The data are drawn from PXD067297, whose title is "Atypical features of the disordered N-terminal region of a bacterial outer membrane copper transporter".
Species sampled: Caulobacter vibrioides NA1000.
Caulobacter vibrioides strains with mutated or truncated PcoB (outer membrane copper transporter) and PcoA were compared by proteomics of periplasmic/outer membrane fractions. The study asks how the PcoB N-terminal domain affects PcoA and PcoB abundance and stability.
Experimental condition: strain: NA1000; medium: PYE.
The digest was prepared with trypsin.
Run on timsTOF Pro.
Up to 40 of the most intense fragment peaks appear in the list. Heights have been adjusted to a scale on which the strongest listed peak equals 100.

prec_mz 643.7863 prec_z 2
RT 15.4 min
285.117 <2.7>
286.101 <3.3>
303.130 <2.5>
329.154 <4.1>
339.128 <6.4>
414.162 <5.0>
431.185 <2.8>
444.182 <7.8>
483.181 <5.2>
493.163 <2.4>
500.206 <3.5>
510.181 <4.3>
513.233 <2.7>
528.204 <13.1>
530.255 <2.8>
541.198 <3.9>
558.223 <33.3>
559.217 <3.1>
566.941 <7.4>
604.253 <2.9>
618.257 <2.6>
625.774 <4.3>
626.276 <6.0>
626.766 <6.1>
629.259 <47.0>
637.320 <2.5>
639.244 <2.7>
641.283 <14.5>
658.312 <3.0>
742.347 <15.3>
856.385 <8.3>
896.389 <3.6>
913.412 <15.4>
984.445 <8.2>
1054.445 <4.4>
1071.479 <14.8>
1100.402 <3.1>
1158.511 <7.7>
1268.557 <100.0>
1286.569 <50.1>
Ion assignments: 285.117 is b3-H2O, 286.101 is b3-NH3, 303.130 is b3, 329.154 is y3, 414.162 is b5-NH3, 431.185 is b5, 444.182 is y4, 528.204 is b6-NH3, 541.198 is y5-NH3, 558.223 is y5, 629.259 is y6, 641.283 is b7-NH3, 658.312 is b7, 742.347 is y7, 856.385 is y8, 896.389 is y9-NH3, 913.412 is y9, 984.445 is y10, 1054.445 is y11-NH3, 1071.479 is y11, 1158.511 is y12, 1286.569 is parent
Proposed sequence: QSSAGNLANDN[Ammonia-loss]GR (prob. 70%); alternatively none of these (prob. 30%)
Neutral mass: 1285.558 Da